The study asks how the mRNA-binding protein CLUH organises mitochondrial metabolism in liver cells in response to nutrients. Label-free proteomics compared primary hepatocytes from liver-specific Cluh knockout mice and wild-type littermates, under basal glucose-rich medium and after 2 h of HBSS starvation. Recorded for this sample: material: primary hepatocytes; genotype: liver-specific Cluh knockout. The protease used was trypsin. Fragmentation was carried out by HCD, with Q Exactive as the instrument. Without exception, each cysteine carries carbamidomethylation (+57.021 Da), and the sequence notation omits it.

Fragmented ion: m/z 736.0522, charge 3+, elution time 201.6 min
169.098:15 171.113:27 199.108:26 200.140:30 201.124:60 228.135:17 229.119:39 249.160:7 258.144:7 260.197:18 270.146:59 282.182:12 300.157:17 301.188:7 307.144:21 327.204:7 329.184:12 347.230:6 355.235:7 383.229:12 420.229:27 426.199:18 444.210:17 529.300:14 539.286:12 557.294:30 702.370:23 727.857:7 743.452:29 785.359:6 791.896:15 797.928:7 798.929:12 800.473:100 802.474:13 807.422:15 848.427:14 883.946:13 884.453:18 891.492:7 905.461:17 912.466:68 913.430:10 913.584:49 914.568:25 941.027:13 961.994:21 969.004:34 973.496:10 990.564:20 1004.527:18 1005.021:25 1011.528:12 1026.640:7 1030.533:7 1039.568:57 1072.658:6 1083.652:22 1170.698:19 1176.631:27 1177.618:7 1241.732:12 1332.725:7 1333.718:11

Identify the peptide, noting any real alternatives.
TPALGGDYVGVHPMGLFFSLK
Probability: 99%

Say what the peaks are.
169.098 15 unassigned
171.113 27 a(2)
199.108 26 b(2)
200.140 30 unassigned
201.124 60 unassigned
228.135 17 internal-LGG
229.119 39 unassigned
249.160 7 unassigned
258.144 7 unassigned
260.197 18 y(2)
270.146 59 b(3)
282.182 12 internal-PAL
300.157 17 unassigned
301.188 7 unassigned
307.144 21 unassigned
327.204 7 unassigned
329.184 12 unassigned
347.230 6 y(3)
355.235 7 a(4)
383.229 12 b(4)
420.229 27 unassigned
426.199 18 unassigned
444.210 17 unassigned
529.300 14 unassigned
539.286 12 unassigned
557.294 30 unassigned
702.370 23 y(20)(3+)
727.857 7 unassigned
743.452 29 unassigned
785.359 6 unassigned
791.896 15 unassigned
797.928 7 y(14)(2+)
798.929 12 unassigned
800.473 100 unassigned
802.474 13 unassigned
807.422 15 unassigned
848.427 14 unassigned
883.946 13 y(16)(2+)
884.453 18 y(16)(2+) 13C
891.492 7 unassigned
905.461 17 unassigned
912.466 68 y(17)(2+)
913.430 10 unassigned
913.584 49 unassigned
914.568 25 unassigned
941.027 13 unassigned
961.994 21 unassigned
969.004 34 y(18)(2+)
973.496 10 unassigned
990.564 20 unassigned
1004.527 18 y(19)(2+)
1005.021 25 y(19)(2+) 13C
1011.528 12 unassigned
1026.640 7 unassigned
1030.533 7 b(11)
1039.568 57 y(9)
1072.658 6 unassigned
1083.652 22 unassigned
1170.698 19 unassigned
1176.631 27 y(10)
1177.618 7 unassigned
1241.732 12 unassigned
1332.725 7 y(12)
1333.718 11 y(12) 13C